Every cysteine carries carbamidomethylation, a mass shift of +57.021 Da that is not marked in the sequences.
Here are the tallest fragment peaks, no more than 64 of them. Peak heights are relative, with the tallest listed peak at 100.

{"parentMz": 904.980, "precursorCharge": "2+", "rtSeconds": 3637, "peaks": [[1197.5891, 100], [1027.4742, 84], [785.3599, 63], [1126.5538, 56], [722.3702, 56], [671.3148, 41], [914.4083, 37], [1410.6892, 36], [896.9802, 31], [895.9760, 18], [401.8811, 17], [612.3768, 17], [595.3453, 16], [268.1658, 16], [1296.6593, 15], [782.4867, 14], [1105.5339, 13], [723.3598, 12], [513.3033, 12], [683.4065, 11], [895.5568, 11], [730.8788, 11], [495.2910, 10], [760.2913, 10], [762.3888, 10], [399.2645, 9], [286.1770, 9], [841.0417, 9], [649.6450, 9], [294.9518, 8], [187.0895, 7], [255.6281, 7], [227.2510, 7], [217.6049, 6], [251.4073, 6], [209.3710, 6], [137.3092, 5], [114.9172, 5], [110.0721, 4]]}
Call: VSVLNVAVLENPSPFHS (prob. 99%)
Formula: C82H129N21O25
Calculated mass: 1807.9468 Da
Protein match: Histone chaperone ASF1B (ASF1B, Q9NVP2)
Protein's organism: Homo sapiens
Measured neutral mass: 1807.945 Da
Stretches of unproven order: V1-V3, P12-S17
Annotation:
mz,ion
671.3148,y6
785.3599,y7
914.4083,y8
1027.4742,y9
1126.5538,y10
1197.5891,y11
1296.6593,y12
1410.6892,y13
762.3888,y14 2+
286.1770,b3
399.2645,b4
513.3033,b5
612.3768,b6
683.4065,b7
782.4867,b8
895.5568,b9
268.1658,b3-H2O
495.2910,b5-H2O
595.3453,b6-NH3
895.9760,prec-H2O 2+
110.0721,imm H

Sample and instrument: Sample from Homo sapiens. Precursor fragmentation: HCD.